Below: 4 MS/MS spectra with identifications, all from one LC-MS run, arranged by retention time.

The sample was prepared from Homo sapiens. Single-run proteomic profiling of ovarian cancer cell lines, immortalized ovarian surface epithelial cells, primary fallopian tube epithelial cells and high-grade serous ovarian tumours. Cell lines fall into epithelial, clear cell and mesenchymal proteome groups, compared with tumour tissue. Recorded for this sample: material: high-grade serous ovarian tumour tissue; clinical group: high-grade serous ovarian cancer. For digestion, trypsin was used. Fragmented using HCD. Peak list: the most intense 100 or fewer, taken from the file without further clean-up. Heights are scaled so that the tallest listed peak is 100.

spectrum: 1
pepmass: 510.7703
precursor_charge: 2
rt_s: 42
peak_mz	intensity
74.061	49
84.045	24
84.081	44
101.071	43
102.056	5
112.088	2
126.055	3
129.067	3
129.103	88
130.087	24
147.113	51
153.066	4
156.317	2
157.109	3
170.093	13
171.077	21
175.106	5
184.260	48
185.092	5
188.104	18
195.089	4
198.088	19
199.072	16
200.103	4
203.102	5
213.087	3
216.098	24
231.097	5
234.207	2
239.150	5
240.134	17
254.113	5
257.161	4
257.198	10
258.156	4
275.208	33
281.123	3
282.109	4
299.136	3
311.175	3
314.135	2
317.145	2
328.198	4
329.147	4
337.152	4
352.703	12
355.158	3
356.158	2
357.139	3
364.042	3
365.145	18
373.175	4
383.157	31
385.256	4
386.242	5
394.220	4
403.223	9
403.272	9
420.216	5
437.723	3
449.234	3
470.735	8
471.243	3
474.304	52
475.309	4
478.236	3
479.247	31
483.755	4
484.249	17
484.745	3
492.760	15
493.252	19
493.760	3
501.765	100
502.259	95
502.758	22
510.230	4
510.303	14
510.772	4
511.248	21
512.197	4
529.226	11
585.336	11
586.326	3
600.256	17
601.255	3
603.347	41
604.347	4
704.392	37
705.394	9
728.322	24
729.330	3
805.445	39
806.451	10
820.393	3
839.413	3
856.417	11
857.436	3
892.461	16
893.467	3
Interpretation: QSTTEAQKK
P(correct): 0.99
Close rivals: nothing close
Mass error: +1.3 ppm | Intensity explained: 73% | Organism: Homo sapiens
Ion assignments:
147.113 → y_1+
275.208 → y_2+
403.272 → y_3+
474.304 → y_4+
603.347 → y_5+
704.392 → y_6+
352.703 → y_6++
805.445 → y_7+
403.223 → y_7++
892.461 → y_8+
216.098 → b_2+
317.145 → b_3+
437.723 → b_8++
129.103 → y_1-H2O+
130.087 → y_1-NH3+
257.198 → y_2-H2O+
385.256 → y_3-H2O+
386.242 → y_3-NH3+
585.336 → y_5-H2O+
586.326 → y_5-NH3+
394.220 → y_7-H2O++
198.088 → b_2-H2O+
199.072 → b_2-NH3+
299.136 → b_3-H2O+
529.226 → b_5-H2O+
600.256 → b_6-H2O+
728.322 → b_7-H2O+
856.417 → b_8-H2O+
101.071 → a_1+
188.104 → a_2+
501.765 → precursor-H2O++
502.259 → precursor-NH3++
510.772 → precursor++
175.106 → int. TT-CO
185.092 → int. TT-H2O
200.103 → int. AQ
203.102 → int. TT
213.087 → int. TE-H2O
231.097 → int. TE
257.161 → int. QK
328.198 → int. AQK
329.147 → int. EAQ
74.061 → imm(T)
84.045 → imm(E-H2O)
84.081 → imm(K-NH3)
102.056 → imm(E)
475.309 → y_4+ isotope
502.758 → precursor-NH3++ isotope
601.255 → b_6-H2O+ isotope
604.347 → y_5+ isotope
705.394 → y_6+ isotope
729.330 → b_7-H2O+ isotope
806.451 → y_7+ isotope
893.467 → y_8+ isotope

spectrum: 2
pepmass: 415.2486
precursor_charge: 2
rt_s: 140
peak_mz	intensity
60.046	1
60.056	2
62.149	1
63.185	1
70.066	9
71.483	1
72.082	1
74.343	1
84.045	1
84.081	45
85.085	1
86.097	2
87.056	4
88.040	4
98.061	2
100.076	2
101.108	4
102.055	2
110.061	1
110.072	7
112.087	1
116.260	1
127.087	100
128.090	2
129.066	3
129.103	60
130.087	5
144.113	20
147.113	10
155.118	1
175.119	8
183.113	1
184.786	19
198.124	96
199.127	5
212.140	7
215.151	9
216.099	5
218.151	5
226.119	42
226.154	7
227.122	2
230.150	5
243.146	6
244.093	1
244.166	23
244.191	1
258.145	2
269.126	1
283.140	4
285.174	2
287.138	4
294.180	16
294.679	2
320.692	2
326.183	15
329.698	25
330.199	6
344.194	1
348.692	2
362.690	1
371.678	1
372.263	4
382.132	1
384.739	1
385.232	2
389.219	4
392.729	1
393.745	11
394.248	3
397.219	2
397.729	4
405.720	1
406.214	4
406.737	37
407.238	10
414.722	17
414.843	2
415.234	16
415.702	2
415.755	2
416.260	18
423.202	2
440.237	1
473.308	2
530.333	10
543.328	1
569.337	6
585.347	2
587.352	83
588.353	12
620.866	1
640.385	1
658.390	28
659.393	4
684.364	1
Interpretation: (+43.01)-KAGGTKPK
P(correct): 0.98
Close rivals: nothing close
Mass error: +1.1 ppm | Intensity explained: 57% | Organism: Homo sapiens
Ion assignments:
147.113 → y_1+
244.166 → y_2+
372.263 → y_3+
473.308 → y_4+
530.333 → y_5+
587.352 → y_6+
294.180 → y_6++
658.390 → y_7+
329.698 → y_7++
243.146 → b_2+
129.103 → y_1-H2O+
130.087 → y_1-NH3+
226.154 → y_2-H2O+
569.337 → y_6-H2O+
285.174 → y_6-H2O++
640.385 → y_7-H2O+
320.692 → y_7-H2O++
226.119 → b_2-NH3+
283.140 → b_3-NH3+
144.113 → a_1+
215.151 → a_2+
406.737 → precursor-NH3++
129.066 → int. AG
212.140 → int. TK-H2O
216.099 → int. GGT
230.150 → int. TK
287.138 → int. AGGT
344.194 → int. GGTK
70.066 → imm(P)
84.081 → imm(K-NH3)
101.108 → imm(K)
85.085 → imm(K-NH3) isotope
227.122 → b_2-NH3+ isotope
294.679 → y_6++ isotope
330.199 → y_7++ isotope
407.238 → precursor-NH3++ isotope
588.353 → y_6+ isotope
659.393 → y_7+ isotope

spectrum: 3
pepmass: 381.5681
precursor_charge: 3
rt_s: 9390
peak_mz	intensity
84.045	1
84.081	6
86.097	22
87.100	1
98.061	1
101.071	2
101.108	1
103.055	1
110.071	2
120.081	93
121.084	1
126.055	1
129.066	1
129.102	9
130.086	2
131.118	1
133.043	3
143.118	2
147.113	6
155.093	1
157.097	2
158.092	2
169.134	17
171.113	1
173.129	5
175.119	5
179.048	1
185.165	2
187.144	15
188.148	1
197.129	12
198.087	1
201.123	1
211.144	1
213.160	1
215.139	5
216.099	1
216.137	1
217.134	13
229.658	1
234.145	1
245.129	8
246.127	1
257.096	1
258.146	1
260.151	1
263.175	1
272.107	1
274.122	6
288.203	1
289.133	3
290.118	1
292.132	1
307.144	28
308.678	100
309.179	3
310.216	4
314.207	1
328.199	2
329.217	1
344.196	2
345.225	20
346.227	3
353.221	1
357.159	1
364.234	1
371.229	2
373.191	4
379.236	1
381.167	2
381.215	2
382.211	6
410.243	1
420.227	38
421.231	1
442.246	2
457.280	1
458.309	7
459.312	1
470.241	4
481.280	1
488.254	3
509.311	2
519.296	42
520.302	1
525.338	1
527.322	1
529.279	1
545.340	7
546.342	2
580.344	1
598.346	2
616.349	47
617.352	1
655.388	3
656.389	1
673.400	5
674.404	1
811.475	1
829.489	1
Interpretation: TLVGVGASLGLR
P(correct): 0.99
Close rivals: nothing close
Mass error: +0.5 ppm | Intensity explained: 20% | Organism: Homo sapiens
Ion assignments:
175.119 → y_1+
288.203 → y_2+
345.225 → y_3+
458.309 → y_4+
229.658 → y_4++
545.340 → y_5+
673.400 → y_7+
829.489 → y_9+
215.139 → b_2+
314.207 → b_3+
371.229 → b_4+
527.322 → b_6+
158.092 → y_1-NH3+
328.199 → y_3-NH3+
655.388 → y_7-H2O+
811.475 → y_9-H2O+
197.129 → b_2-H2O+
353.221 → b_4-H2O+
509.311 → b_6-H2O+
580.344 → b_7-H2O+
187.144 → a_2+
86.097 → imm(L/I)
87.100 → imm(L/I) isotope
188.148 → a_2+ isotope
346.227 → y_3+ isotope
459.312 → y_4+ isotope
546.342 → y_5+ isotope
656.389 → y_7-H2O+ isotope
674.404 → y_7+ isotope

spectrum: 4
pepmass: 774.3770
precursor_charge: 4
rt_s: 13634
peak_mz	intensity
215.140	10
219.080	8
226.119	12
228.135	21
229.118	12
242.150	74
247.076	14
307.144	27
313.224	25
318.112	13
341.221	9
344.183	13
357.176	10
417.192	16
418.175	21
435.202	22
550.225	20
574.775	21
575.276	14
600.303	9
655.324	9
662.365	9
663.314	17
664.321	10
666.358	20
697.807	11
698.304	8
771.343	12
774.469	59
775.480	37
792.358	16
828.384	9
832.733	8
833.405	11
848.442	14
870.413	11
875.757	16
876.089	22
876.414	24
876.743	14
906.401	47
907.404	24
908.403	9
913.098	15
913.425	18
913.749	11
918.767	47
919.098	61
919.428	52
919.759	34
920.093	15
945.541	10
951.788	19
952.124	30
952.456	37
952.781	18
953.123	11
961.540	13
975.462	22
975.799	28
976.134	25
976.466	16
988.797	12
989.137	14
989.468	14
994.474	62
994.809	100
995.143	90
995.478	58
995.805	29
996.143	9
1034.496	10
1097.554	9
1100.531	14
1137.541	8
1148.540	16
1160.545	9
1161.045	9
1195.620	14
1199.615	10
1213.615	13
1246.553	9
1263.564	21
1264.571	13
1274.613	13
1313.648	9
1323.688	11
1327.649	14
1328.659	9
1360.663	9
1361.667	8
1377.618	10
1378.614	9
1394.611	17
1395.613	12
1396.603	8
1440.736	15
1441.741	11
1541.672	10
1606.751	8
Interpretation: IGAVEEELNRVTELFMDNKNELDQC(+57.02)K
P(correct): 0.99
Close rivals: nothing close
Mass error: +1.4 ppm | Intensity explained: 68% | Organism: Homo sapiens
Ion assignments:
307.144 → y_2+
435.202 → y_3+
550.225 → y_4+
663.314 → y_5+
792.358 → y_6+
906.401 → y_7+
1034.496 → y_8+
1148.540 → y_9+
574.775 → y_9++
1263.564 → y_10+
1394.611 → y_11+
697.807 → y_11++
1541.672 → y_12+
771.343 → y_12++
832.733 → y_20+++
875.757 → y_21+++
918.767 → y_22+++
951.788 → y_23+++
975.462 → y_24+++
994.474 → y_25+++
242.150 → b_3+
341.221 → b_4+
1440.736 → b_13+
417.192 → y_3-H2O+
418.175 → y_3-NH3+
1246.553 → y_10-NH3+
313.224 → a_4+
219.080 → int. MD-CO
228.135 → int. LN
229.118 → int. VE
247.076 → int. MD
344.183 → int. TEL
357.176 → int. ELN
575.276 → y_9++ isotope
664.321 → y_5+ isotope
698.304 → y_11++ isotope
876.089 → y_21+++ isotope
907.404 → y_7+ isotope
908.403 → y_7+ 2nd isotope
919.098 → y_22+++ isotope
919.428 → y_22+++ 2nd isotope
919.759 → y_22+++ 3rd isotope
952.124 → y_23+++ isotope
952.456 → y_23+++ 2nd isotope
975.799 → y_24+++ isotope
976.134 → y_24+++ 2nd isotope
976.466 → y_24+++ 3rd isotope
994.809 → y_25+++ isotope
995.143 → y_25+++ 2nd isotope
995.478 → y_25+++ 3rd isotope
1264.571 → y_10+ isotope
1395.613 → y_11+ isotope
1441.741 → b_13+ isotope